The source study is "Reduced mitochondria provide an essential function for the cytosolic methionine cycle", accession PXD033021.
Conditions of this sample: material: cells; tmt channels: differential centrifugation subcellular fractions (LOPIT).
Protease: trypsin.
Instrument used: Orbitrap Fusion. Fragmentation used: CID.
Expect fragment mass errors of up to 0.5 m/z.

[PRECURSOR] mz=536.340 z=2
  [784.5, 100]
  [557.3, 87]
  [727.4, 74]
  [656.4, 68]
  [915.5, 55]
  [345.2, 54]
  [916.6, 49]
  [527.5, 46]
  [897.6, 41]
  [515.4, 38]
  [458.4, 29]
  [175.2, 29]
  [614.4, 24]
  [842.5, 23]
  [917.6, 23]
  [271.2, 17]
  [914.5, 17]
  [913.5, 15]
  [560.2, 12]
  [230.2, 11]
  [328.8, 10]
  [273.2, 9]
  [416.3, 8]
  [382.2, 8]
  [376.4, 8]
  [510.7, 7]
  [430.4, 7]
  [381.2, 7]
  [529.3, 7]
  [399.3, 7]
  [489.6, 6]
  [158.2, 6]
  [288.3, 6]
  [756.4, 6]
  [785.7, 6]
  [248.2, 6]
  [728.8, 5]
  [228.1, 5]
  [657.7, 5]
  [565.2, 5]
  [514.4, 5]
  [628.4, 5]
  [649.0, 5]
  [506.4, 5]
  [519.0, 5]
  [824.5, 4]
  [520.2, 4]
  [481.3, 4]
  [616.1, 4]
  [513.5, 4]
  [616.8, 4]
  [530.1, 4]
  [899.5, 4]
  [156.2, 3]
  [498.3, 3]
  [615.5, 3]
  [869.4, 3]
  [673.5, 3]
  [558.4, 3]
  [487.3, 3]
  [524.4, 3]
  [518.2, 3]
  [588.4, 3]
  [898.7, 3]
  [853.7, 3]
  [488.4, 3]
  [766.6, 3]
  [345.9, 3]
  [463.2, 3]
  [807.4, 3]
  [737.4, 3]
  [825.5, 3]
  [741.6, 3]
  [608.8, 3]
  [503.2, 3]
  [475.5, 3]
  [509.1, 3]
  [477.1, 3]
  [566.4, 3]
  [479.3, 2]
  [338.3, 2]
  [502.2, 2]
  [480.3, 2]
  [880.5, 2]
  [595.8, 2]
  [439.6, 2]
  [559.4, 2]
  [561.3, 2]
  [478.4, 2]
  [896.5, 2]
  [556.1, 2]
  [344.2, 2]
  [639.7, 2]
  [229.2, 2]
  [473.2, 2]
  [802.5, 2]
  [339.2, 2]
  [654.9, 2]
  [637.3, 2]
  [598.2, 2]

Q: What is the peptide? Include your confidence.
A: [TMT6plex]-DLVVQLR (99%)

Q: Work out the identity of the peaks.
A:
175.2	y1
271.2	y2-NH3
288.3	y2
345.2	b1
416.3	y3
430.4	a2
458.4	b2
515.4	y4
527.5	parent-H2O++
529.3	a3
557.3	b3
558.4	b3 isotope
614.4	y5
615.5	y5 isotope
656.4	b4
727.4	y6
784.5	b5
897.6	b6
898.7	b6 isotope

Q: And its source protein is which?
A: peptidylprolyl isomerase (PAPYR_3706, A0ABQ8UNC5), residues 173 to 179.